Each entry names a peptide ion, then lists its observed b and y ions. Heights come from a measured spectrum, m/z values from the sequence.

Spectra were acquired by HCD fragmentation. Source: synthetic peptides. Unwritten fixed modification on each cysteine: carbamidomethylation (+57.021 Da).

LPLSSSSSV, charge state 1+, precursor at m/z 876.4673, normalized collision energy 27
-----
205.118 3% y2
211.144 33% b2
292.150 4% y3
324.228 20% b3
379.182 4% y4
411.260 45% b4
466.214 6% y5
498.292 29% b5
553.246 63% y6
585.324 33% b6
666.330 17% y7
672.356 35% b7
759.388 30% b8
763.383 100% y8
-----

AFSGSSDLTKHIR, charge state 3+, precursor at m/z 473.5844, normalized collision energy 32
-----
175.119 17% y1
213.135 1% y3^2+
219.113 19% b2
277.182 1% y4^2+
288.203 10% y2
306.145 2% b3
327.706 2% y5^2+
384.248 8% y6^2+
425.262 27% y3
441.761 7% y7^2+
485.277 15% y8^2+
528.793 19% y9^2+
553.357 17% y4
557.304 32% y10^2+
600.820 100% y11^2+
654.405 28% y5
674.354 5% y12^2+
767.489 13% y6
882.516 10% y7
969.548 7% y8
1056.580 3% y9
1113.601 1% y10
1200.633 1% y11
-----

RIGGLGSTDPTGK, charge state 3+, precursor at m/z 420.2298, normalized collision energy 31
-----
147.113 8% y1
201.621 9% y4^2+
204.134 16% y2
249.163 2% b5^2+
270.192 2% b2
277.674 2% b6^2+
305.182 12% y3
327.214 3% b3
384.235 100% b4
402.235 81% y4
497.319 34% b5
517.262 17% y5
554.341 36% b6
556.788 1% b12^2+
618.309 16% y6
641.373 8% b7
705.341 7% y7
742.421 2% b8
762.363 11% y8
857.448 3% b9
-----